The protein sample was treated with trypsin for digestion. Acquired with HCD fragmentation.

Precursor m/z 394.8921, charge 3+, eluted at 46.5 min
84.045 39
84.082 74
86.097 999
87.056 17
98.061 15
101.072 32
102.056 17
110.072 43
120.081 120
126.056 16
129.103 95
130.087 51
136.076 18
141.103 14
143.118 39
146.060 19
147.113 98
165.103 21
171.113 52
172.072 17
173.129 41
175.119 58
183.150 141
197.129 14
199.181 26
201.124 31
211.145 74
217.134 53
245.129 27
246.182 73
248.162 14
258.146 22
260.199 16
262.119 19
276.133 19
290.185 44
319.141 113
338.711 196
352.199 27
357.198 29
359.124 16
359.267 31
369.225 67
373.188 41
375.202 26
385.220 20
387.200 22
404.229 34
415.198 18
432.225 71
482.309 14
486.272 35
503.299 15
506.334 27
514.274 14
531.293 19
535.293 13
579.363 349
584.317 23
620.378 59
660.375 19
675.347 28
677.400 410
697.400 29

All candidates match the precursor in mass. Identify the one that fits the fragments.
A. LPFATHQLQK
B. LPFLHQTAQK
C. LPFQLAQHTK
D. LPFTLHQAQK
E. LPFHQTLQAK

Select C (LPFQLAQHTK).

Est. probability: 0.99
Peak identities: 84.045 Q-NH3 immonium, 84.082 K-NH3 immonium, 86.097 L/I immonium, 101.072 Q immonium, 110.072 H immonium, 120.081 F immonium, 129.103 y(1)-H2O, 130.087 y(1)-NH3, 147.113 y(1), 183.150 a(2), 211.145 b(2), 217.134 int. PF-CO, 245.129 int. PF, 248.162 y(2), 276.133 int. FQ, 357.198 y(9)+++, 373.188 int. PFQ, 385.220 y(3), 404.229 y(7)-H2O++, 486.272 b(4), 535.293 y(9)++, 584.317 y(5), 697.400 y(6)
Another precursor seems to contribute: IGNFIVK (2+), giving 171.113 b(2), 246.182 y(2), 359.267 y(3), 432.225 b(4), 506.334 y(4), 620.378 y(5), 677.400 y(6)